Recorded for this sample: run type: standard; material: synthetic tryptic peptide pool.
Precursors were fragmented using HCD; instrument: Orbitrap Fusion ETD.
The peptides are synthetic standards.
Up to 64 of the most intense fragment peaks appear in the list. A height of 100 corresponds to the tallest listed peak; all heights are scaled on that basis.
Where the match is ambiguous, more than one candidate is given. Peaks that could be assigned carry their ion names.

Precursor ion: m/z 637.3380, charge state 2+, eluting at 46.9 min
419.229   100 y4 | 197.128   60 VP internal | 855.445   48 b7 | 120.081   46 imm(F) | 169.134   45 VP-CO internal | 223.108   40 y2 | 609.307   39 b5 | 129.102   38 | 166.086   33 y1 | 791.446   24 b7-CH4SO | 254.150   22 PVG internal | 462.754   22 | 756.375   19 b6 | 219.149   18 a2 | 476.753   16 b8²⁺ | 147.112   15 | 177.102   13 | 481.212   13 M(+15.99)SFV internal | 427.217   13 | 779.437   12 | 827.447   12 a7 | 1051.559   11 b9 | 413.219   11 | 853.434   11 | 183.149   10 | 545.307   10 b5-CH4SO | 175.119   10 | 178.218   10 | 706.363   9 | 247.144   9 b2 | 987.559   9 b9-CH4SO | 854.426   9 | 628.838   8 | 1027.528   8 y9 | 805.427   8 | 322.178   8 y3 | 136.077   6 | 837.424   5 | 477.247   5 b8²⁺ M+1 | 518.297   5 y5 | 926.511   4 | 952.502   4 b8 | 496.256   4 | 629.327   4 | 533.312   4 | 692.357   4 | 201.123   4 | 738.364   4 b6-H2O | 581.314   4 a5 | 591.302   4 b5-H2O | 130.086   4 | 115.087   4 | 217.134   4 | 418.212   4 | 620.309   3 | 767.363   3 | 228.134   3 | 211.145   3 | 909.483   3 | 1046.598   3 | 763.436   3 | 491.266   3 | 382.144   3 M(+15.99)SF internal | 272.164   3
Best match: VFKM(+15.99)SFVPVGF
Confidence in the match: 99%
Calculated mass: 1272.6577 Da | Error: +3.0 ppm | Measured neutral mass: 1272.661 Da | Termini: one end was not made by the enzyme | Order not fixed by the main ion series: V1-F2, K3-S5